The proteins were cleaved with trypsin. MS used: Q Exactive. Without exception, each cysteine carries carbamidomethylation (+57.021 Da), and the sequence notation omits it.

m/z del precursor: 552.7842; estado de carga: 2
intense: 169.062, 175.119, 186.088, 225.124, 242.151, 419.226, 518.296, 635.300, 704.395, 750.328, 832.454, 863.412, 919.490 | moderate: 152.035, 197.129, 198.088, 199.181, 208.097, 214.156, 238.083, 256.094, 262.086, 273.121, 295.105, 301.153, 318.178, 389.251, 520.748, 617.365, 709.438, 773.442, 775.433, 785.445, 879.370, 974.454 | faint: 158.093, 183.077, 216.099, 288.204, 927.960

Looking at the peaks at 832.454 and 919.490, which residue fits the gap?
The residue matching the gap of 87.036 is serine (S), residue mass 87.032.

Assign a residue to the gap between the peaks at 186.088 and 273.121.
The gap comes to 87.033. The residue that fits is serine (S), residue mass 87.032.

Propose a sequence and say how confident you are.
1) GQSGASVETLR (high)

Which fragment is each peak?
mz,ion
919.490,y9
704.395,y6
186.088,b2
832.454,y8
169.062,b2-NH3
518.296,y4
175.119,y1
775.433,y7
617.365,y5
389.251,y3
273.121,b3
256.094,b3-NH3
198.088,internal QS-H2O
158.093,a2
216.099,internal QS
288.204,y2

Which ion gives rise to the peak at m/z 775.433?
The signal at m/z 775.433 is annotated y7: the last 7 residues (ASVETLR), charge 1+.